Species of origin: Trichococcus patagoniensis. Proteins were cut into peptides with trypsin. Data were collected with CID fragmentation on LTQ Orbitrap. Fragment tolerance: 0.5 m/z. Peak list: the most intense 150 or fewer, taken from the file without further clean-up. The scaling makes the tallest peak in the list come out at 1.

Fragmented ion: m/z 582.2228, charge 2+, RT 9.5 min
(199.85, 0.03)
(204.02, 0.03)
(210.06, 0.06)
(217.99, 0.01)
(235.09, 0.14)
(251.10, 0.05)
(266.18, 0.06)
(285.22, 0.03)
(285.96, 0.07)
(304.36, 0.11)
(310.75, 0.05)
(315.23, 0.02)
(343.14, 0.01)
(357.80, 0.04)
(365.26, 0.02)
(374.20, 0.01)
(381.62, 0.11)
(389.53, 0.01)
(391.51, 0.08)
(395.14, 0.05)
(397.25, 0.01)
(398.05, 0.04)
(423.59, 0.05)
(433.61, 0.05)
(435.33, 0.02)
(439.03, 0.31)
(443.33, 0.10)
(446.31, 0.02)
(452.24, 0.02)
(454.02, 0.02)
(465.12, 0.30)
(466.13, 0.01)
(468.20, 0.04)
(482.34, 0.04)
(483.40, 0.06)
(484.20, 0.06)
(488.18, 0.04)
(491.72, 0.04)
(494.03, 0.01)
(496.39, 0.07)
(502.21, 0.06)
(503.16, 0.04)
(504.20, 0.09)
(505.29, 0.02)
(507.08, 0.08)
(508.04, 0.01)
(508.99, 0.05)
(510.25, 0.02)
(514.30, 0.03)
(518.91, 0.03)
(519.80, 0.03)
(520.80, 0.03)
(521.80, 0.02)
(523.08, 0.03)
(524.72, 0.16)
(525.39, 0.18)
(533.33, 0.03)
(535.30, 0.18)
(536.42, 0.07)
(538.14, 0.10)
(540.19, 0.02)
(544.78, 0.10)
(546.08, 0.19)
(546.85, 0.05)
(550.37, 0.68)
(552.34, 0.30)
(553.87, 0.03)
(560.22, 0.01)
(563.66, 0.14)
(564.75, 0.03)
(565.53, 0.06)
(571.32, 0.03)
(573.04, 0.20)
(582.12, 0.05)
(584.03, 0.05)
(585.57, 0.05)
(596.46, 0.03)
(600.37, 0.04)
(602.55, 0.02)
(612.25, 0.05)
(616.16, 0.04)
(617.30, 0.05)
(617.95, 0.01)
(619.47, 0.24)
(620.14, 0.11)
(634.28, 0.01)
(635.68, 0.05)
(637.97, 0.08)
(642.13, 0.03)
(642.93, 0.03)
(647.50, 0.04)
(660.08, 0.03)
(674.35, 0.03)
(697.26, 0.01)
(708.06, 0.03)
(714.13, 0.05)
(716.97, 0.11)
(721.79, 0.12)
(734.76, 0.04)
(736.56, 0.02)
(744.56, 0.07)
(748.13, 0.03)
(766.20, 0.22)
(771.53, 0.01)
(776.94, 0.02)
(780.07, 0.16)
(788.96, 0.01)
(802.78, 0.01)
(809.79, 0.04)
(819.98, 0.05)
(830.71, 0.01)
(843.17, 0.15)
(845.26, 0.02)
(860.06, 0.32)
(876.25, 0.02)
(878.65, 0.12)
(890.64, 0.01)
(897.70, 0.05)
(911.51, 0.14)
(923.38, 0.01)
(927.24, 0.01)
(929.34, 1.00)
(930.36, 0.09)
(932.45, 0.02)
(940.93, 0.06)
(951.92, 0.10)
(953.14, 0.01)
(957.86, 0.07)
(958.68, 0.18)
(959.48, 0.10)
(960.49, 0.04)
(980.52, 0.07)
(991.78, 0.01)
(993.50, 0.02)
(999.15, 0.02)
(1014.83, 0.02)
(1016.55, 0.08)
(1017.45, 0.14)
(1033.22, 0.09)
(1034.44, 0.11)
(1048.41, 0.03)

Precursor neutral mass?
The value is 1162.431 Da, the product of (m/z − 1.00728) and 2.

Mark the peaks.
y(2)+ +ER at 304.36; y(4)+ +AE at 504.20; y(5)+ +D at 619.47; y(6)+ +M(+15.99) at 766.20; y(7)+ +Y at 929.34; y(7)++ at 465.12; b(2)+ +SM(+15.99) at 235.09; b(3)+ +Y at 398.05; b(5)+ +M(+15.99)D at 660.08; b(7)+ +AE at 860.06; b(5)-H2O+ at 642.13; p-H2O++ at 573.04; y(4)+ M+1 at 505.29; y(7)+ M+1 at 930.36

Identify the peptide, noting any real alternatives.
SM(+15.99)YM(+15.99)DAEER [confident]